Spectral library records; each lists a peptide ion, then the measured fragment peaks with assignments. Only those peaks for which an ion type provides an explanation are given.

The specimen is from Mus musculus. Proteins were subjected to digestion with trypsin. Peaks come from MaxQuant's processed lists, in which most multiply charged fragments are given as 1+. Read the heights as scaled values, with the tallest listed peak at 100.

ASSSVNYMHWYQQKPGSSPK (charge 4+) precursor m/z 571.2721
101.071[29%] (immonium Q)
110.071[31%] (immonium H)
129.102[100%] (y1-H2O)
130.086[26%] (y1-NH3)
131.081[42%] (a2)
136.076[62%] (immonium Y)
147.113[58%] (y1)
159.076[46%] (b2)
159.092[22%] (immonium W)
226.154[10%] (y2-H2O)
228.098[9%] (b3-H2O)
244.165[29%] (y2)
617.630[10%] (y15(3+))
700.397[18%] (y7)
1119.581[9%] (y10)
1305.661[22%] (y11)
1442.719[43%] (y12)
1573.763[29%] (y13)
1736.825[29%] (y14)
1850.867[60%] (y15)
1949.921[18%] (y16)
Confidence: 99%

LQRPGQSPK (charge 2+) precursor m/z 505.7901
101.072[7%] (immonium Q)
112.087[9%] (immonium R-NH3)
129.103[71%] (y1-H2O)
130.087[19%] (y1-NH3)
147.113[44%] (y1)
226.156[22%] (y2-H2O)
242.151[9%] (b2)
244.166[76%] (y2)
331.198[16%] (y3)
384.215[14%] (b7(2+))
398.251[31%] (b3)
496.791[21%] (precursor-H2O(2+))
497.285[16%] (precursor-NH3(2+))
613.333[40%] (y6)
652.387[11%] (a6)
680.386[37%] (b6)
739.424[54%] (a7)
749.409[32%] (b7-H2O)
752.406[9%] (y7-NH3)
767.419[100%] (b7)
897.490[12%] (y8)
Confidence: 99%

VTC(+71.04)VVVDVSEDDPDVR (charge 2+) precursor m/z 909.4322
173.128[11%] (a2)
175.119[17%] (y1)
201.123[18%] (b2)
274.188[81%] (y2)
357.159[33%] (b3-H2O)
373.191[18%] (C(+71.04)VV internal)
375.170[32%] (b3)
474.237[35%] (b4)
486.267[100%] (y4)
555.298[10%] (b5-H2O)
573.307[16%] (b5)
601.294[22%] (y5)
716.319[12%] (y6)
845.369[16%] (y7)
932.396[59%] (y8)
1031.465[43%] (y9)
1146.491[81%] (y10)
1245.560[85%] (y11)
1344.627[73%] (y12)
1443.698[10%] (y13)
Confidence: 90%